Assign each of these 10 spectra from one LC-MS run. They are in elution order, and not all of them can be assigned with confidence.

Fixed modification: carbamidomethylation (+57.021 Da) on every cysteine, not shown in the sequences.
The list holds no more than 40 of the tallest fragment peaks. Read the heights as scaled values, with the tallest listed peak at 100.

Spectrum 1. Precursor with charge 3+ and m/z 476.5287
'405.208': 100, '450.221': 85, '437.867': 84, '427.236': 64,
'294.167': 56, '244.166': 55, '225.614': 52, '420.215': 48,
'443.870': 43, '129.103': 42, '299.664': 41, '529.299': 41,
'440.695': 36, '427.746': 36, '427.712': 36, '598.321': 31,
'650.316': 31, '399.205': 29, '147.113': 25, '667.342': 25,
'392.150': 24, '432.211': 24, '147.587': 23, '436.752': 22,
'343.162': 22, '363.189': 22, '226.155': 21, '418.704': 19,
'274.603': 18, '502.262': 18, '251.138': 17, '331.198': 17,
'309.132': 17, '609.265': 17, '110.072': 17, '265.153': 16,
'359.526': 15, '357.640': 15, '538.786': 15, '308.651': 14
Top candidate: RHSS[Phospho]PSS[Phospho]PTSPK
How sure: possible, 60%
Also possible: RHS[Phospho]SPSS[Phospho]PTSPK, unlikely, 25%; RHSS[Phospho]PS[Phospho]SPTSPK, unlikely, 10%
Localization is not certain.
Protein match: Cyclin-dependent kinase 14 (CDK14, O94921)
Location: 117-128
Peak assignments (best match): immonium H = 110.072 | y1-18 = 129.103 | y1 = 147.113 | b2^2 = 147.587 | b4-98^2 = 225.614 | y2-18 = 226.155 | y2 = 244.166 | y5^2 = 265.153 | b4^2 = 274.603 | b2 = 294.167 | y6-98^2 = 299.664 | y3 = 331.198 | b6-18^2 = 357.640 | b3-18 = 363.189 | y8^2 = 440.695 | p-98^3 = 443.870 | b4-98 = 450.221 | y5 = 529.299 | y6-98 = 598.321

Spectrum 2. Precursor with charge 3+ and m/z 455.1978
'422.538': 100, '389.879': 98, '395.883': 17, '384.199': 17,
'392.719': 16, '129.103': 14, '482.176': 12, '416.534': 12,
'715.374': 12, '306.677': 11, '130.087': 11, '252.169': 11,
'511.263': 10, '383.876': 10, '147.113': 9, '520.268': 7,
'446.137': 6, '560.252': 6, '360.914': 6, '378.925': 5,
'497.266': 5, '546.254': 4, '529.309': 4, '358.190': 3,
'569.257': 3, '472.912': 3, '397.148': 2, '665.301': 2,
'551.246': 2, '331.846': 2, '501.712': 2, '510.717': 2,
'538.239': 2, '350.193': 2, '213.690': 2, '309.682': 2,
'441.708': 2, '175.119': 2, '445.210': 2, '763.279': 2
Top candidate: GSRT[Phospho]PS[Phospho]DRTVK
How sure: possible, 60%
Also possible: GS[Phospho]RTPS[Phospho]DRTVK, unlikely, 35%
Localization is not certain.
Protein match: Neuronal cell adhesion molecule (NRCAM, Q92823)
Location: 1237-1247
Peak assignments (best match): y1-18 = 129.103 | y1-17 = 130.087 | y1 = 147.113 | y4^2 = 252.169 | y5^2 = 309.682 | b4-98 = 384.199 | y7-98^2 = 392.719 | p-98^3 = 422.538 | y7^2 = 441.708 | b4 = 482.176 | b9-98^2 = 510.717 | b10-98^2 = 560.252 | b7-98 = 763.279

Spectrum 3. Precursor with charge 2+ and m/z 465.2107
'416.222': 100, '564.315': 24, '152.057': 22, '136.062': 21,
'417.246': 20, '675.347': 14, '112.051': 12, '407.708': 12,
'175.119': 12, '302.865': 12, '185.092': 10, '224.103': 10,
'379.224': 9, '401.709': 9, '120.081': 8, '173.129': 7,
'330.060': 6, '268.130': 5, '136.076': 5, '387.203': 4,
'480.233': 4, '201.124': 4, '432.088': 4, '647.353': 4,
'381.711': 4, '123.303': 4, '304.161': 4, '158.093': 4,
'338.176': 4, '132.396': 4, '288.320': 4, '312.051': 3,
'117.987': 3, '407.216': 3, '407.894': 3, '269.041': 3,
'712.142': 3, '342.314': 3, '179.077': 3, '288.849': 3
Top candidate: S[Phospho]PTFLER
How sure: likely, 65%
Also possible: SPT[Phospho]FLER, unlikely, 35%
Localization is not certain.
Protein match: Electrogenic sodium bicarbonate cotransporter 1 (SLC4A4, Q9Y6R1)
Location: 1069-1075
Peak assignments (best match): immonium F = 120.081 | y1-17 = 158.093 | y1 = 175.119 | b3-98 = 268.130 | y2 = 304.161 | y6^2 = 381.711 | p-98^2 = 416.222 | y3 = 417.246 | y4 = 564.315 | y5-18 = 647.353

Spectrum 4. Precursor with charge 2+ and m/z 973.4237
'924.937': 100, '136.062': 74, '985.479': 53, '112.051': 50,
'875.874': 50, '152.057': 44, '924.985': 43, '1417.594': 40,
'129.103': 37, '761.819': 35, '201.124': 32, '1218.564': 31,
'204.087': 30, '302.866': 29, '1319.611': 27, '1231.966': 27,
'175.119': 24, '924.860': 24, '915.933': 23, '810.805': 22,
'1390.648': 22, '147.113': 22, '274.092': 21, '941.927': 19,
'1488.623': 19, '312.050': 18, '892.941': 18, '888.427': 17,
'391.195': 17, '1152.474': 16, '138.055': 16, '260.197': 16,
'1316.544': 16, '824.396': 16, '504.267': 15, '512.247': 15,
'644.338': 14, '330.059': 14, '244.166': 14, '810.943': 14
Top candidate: SNSGLATYS[Phospho]PPM[Oxidation]GPVSER
How sure: possible, 60%
Also possible: S[Phospho]NSGLATYSPPM[Oxidation]GPVSER, unlikely, 25%; something unlisted, unlikely, 15%
Localization is not certain.
Protein match: Neurofibromin (NF1, P21359)
Location: 856-873
Peak assignments (best match): y1 = 175.119 | y3 = 391.195 | b6-18 = 512.247 | y6 = 644.338 | y8 = 888.427 | y9 = 985.479 | y10 = 1152.474

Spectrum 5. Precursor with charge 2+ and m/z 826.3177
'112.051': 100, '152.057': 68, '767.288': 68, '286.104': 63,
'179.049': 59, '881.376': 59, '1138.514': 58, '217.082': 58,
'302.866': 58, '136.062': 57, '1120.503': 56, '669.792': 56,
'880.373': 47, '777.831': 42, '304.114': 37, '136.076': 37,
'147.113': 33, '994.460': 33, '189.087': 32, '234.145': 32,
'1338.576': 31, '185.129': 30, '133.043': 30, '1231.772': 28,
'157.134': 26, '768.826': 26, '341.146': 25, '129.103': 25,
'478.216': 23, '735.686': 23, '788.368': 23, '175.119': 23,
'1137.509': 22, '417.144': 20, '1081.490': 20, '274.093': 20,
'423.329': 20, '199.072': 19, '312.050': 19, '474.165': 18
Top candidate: SES[Phospho]MGSLLCEEDSK
How sure: probable, 85%
Also possible: S[Phospho]ESMGSLLCEEDSK, unlikely, 10%; SESMGS[Phospho]LLCEEDSK, unlikely, 5%
Localization is not certain.
Theoretical neutral mass: 1650.6154 Da
Matched intensity: 32%
Protein match: Sorbin and SH3 domain-containing protein 2 (SORBS2, O94875)
Location: 402-415
Peak assignments (best match): y1-18 = 129.103 | immonium C(cam) = 133.043 | y1 = 147.113 | a2 = 189.087 | b2-18 = 199.072 | b2 = 217.082 | y2 = 234.145 | b3-98 = 286.104 | b4-98 = 417.144 | b5-98 = 474.165 | y4 = 478.216 | y6 = 767.288 | y7 = 880.373 | y10 = 1137.509

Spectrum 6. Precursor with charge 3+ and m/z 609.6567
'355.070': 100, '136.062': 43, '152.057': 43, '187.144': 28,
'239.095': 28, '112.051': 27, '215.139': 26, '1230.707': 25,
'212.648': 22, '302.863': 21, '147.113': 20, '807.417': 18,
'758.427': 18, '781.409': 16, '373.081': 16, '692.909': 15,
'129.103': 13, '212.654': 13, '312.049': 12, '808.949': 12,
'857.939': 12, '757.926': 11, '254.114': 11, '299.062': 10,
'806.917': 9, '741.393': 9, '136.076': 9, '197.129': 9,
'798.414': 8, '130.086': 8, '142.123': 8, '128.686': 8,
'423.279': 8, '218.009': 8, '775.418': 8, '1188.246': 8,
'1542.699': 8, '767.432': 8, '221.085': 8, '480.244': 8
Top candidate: LTMGM[Oxidation]LKS[Phospho]PNTAILIK
How sure: likely, 70%
Also possible: LTMGM[Oxidation]LKSPNT[Phospho]AILIK, unlikely, 15%; something unlisted, unlikely, 15%
Localization is not certain.
Protein match: SRC kinase signaling inhibitor 1 (SRCIN1, Q9C0H9)
Location: 218-233
Peak assignments (best match): y1-18 = 129.103 | y1-17 = 130.086 | y1 = 147.113 | y3^2 = 187.144 | b2-18 = 197.129 | b2 = 215.139 | y13^2 = 741.393 | y14-98^2 = 757.926 | y14-98^2 isotope = 758.427 | y14^2 = 806.917

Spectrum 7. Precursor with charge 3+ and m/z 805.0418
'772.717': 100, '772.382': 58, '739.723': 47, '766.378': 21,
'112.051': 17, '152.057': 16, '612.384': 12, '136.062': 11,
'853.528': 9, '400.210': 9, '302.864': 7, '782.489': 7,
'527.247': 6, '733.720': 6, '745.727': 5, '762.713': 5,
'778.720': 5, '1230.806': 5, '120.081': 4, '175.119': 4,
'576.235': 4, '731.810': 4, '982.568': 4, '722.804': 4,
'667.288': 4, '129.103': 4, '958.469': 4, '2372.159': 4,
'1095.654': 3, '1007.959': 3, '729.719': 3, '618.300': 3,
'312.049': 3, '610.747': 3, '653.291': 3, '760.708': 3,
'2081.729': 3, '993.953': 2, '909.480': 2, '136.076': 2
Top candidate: GWRPS[Phospho]SREDS[Phospho]LEAGLPLQVR
How sure: possible, 45%
Also possible: GWRPSS[Phospho]REDS[Phospho]LEAGLPLQVR, possible, 40%
Localization is not certain.
Protein match: Chromogranin-A (CHGA, P10645)
Location: 393-412
Peak assignments (best match): y1 = 175.119 | b3 = 400.210 | b9-98^2 = 527.247 | b9^2 = 576.235 | b10-98^2 = 610.747 | y5 = 612.384 | b11-98^2 = 667.288 | b12-98^2 = 731.810 | p-98^3 = 772.382 | p-98^3 isotope = 772.717 | y7 = 782.489 | y8 = 853.528 | y17-98^2 = 958.469 | y9 = 982.568 | y10 = 1095.654

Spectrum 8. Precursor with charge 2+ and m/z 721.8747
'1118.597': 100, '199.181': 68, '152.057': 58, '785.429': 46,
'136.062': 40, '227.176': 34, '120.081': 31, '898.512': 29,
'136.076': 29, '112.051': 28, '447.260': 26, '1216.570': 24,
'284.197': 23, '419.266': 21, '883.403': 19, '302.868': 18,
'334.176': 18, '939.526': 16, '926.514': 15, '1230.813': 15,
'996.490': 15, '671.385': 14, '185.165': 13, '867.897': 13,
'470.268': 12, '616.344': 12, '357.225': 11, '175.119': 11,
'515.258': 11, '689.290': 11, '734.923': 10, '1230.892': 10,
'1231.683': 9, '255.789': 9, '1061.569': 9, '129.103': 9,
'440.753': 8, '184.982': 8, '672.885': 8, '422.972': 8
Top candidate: ILGYLNTNVLS[Phospho]R
How sure: probable, 95%
Also possible: -
Theoretical neutral mass: 1441.7330 Da
Matched intensity: 61%
Protein match: Sodium-dependent neutral amino acid transporter SLC6A17 (SLC6A17, Q9H1V8)
Location: 374-385
Peak assignments: immonium Y = 136.076 | y1 = 175.119 | a2 = 199.181 | b2 = 227.176 | b3 = 284.197 | LGY internal = 334.176 | y3-98 = 357.225 | a4 = 419.266 | b4 = 447.260 | y11-98^2 = 616.344 | y6-98 = 671.385 | p-98^2 = 672.885 | y7-98 = 785.429 | y7 = 883.403 | y8-98 = 898.512 | y8 = 996.490 | y9-98 = 1061.569 | y10-98 = 1118.597 | y10 = 1216.570 | y11-98 = 1231.683

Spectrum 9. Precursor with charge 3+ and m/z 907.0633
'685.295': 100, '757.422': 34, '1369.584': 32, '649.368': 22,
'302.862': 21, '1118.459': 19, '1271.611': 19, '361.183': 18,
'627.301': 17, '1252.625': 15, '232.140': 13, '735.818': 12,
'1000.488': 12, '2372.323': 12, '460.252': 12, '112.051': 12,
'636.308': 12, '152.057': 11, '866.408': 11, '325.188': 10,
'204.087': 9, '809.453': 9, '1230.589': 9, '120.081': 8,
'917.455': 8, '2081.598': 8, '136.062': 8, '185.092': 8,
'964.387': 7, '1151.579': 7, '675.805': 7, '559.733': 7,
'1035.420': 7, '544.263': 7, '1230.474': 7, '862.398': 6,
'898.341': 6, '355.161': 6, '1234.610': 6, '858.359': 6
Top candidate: DPSMS[Phospho]PLGVATLTPSST[Phospho]CPSLVEGR
How sure: likely, 65%
Also possible: DPS[Phospho]MSPLGVATLTPSST[Phospho]CPSLVEGR, unlikely, 15%; something unlisted, unlikely, 20%
Localization is not certain.
Protein match: Kinesin-like protein KIF1A (KIF1A, Q12756)
Location: 1491-1515
Peak assignments (best match): a2 = 185.092 | y2 = 232.140 | y3 = 361.183 | y4 = 460.252 | y10-98^2 = 544.263 | y12-98^2 = 636.308 | y12^2 = 685.295 | y13^2 = 735.818 | y7 = 757.422 | b9-98 = 866.408 | y8 = 917.455 | b9 = 964.387 | y9-98 = 1000.488 | b10 = 1035.420 | b11-18 = 1118.459 | b12-98 = 1151.579 | b13-98 = 1252.625 | y12-98 = 1271.611 | y12 = 1369.584

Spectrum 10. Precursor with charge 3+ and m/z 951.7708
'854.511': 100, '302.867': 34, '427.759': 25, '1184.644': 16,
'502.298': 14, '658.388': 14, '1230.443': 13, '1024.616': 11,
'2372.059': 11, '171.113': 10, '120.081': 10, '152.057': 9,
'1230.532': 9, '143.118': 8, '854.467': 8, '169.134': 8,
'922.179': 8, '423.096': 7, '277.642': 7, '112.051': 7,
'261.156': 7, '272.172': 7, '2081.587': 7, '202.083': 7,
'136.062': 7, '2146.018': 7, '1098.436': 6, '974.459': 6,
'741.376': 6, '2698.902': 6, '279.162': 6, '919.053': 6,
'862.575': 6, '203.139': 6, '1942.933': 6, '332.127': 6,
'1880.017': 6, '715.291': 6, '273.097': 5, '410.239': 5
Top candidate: NSSSGVS[Phospho]PLYS[Phospho]PVSFCGIPVGVLQNK
How sure: possible, 45%
Also possible: NSS[Phospho]SGVSPLYS[Phospho]PVSFCGIPVGVLQNK, unlikely, 10%; NSSSGVS[Phospho]PLYSPVS[Phospho]FCGIPVGVLQNK, unlikely, 10%; NSSS[Phospho]GVSPLYS[Phospho]PVSFCGIPVGVLQNK, unlikely, 10%; something unlisted, unlikely, 25%
Localization is not certain.
Peak assignments (best match): immonium F = 120.081 | GI-28 internal = 143.118 | GI internal = 171.113 | b2 = 202.083 | y2 = 261.156 | y8^2 = 427.759 | y4 = 502.298 | y6 = 658.388 | y8 = 854.511 | b10-98 = 974.459 | y10 = 1024.616 | y11 = 1184.644

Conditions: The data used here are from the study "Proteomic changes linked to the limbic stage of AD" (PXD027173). Sample species: Homo sapiens. Cryostat sections lysed in SDS/DTT, alkylated, ethanol precipitated; lysines chemically acetylated with NAS-d3 for global/acetylome, or Fe(III)-IMAC phosphopeptide enrichment; tryptic digestion; nanoLC C18 on Q Exactive HF-X, top20 or top15 DDA. Conditions of this sample: material: brain tissue, entorhinal cortex; clinical group: Alzheimer's disease (Braak stage III-IV); extract: Fe(III)-IMAC phosphopeptide enrichment. Protease used: trypsin. The technique used to fragment the peptides was HCD.